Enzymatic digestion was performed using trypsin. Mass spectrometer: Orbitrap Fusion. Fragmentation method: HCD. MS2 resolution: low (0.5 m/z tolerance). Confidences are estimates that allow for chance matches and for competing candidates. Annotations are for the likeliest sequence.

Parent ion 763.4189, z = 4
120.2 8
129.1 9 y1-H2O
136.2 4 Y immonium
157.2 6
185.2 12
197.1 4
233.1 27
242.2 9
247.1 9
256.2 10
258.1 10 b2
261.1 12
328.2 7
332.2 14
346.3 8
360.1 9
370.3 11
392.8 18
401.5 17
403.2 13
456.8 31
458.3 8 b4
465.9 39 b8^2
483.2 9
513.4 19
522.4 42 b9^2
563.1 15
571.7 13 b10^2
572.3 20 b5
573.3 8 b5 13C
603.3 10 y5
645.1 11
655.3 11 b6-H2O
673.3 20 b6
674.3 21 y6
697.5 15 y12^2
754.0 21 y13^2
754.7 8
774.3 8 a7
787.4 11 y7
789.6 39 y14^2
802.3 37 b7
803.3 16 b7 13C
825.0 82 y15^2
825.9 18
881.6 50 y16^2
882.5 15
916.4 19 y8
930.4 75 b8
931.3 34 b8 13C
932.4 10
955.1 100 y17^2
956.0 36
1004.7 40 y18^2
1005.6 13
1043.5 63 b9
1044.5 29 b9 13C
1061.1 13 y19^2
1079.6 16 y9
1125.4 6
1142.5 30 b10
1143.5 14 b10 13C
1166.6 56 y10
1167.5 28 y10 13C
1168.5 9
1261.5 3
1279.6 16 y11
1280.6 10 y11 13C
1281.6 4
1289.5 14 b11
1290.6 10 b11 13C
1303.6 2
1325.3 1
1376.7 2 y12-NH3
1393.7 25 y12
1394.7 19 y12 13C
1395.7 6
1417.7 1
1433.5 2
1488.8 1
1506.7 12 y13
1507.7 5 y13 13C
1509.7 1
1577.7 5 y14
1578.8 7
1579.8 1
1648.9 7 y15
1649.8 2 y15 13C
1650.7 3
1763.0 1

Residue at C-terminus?
Lysine, i.e. K.

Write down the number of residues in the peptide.
The peptide has 27 residues.

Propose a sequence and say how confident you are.
TRVTNTEQLVFIAALNISYELAQEKAK (prob. 0.99)

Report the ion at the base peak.
The annotation at m/z 955.1 is y17^2, which stands for the last 17 residues (FIAALNISYELAQEKAK), charge 2+.

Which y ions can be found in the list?
y5, y6, y7, y8, y9, y10, y11, y12, y13, y14, y15, y16, y17, y18 and y19.

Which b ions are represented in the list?
b2, b4, b5, b6, b7, b8, b9, b10 and b11.